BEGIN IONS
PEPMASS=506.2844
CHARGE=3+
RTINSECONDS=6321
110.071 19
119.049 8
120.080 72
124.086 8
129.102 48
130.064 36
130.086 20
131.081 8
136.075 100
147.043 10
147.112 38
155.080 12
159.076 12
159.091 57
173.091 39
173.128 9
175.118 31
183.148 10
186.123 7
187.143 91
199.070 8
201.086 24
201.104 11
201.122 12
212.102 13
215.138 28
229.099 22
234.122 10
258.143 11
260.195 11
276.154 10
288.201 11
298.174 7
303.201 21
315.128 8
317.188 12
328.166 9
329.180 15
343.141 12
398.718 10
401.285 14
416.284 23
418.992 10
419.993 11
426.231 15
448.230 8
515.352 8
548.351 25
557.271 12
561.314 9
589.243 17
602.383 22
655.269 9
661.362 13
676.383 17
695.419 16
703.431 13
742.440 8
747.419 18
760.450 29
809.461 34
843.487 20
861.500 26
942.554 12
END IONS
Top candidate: TLNPMVTGTSVLGVK, 99%
PTMs: none; Calculated monoisotopic mass: 1515.8331 Da; Mass error: -1.1 ppm; Share of listed intensity explained: 37%; Neutral mass: 1515.831 Da; Termini: one end was not made by the enzyme
Peak annotations:
129.10  y1-H2O
130.09  y1-NH3
147.11  y1
187.14  a2
215.14  b2
258.14  int VTG
303.20  y3
328.17  int PMV
329.18  b3
343.14  int NPM
416.28  y4
426.23  b4
515.35  y5
557.27  b5
602.38  y6
703.43  y7
742.44  y8-H2O
760.45  y8
843.49  y9-H2O
861.50  y9
942.55  y10-H2O

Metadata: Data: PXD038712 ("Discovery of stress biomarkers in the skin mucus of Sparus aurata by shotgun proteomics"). Sample origin: Sparus aurata. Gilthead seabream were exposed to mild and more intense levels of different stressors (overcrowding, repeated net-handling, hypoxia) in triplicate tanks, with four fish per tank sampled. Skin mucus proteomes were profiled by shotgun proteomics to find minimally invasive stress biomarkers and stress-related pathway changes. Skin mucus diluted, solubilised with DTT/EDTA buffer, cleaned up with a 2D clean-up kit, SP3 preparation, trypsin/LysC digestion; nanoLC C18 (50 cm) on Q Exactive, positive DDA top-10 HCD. Sample details: material: skin mucus; treatment: hypoxia. The proteins had been digested by trypsin. Spectrometer: Q Exactive.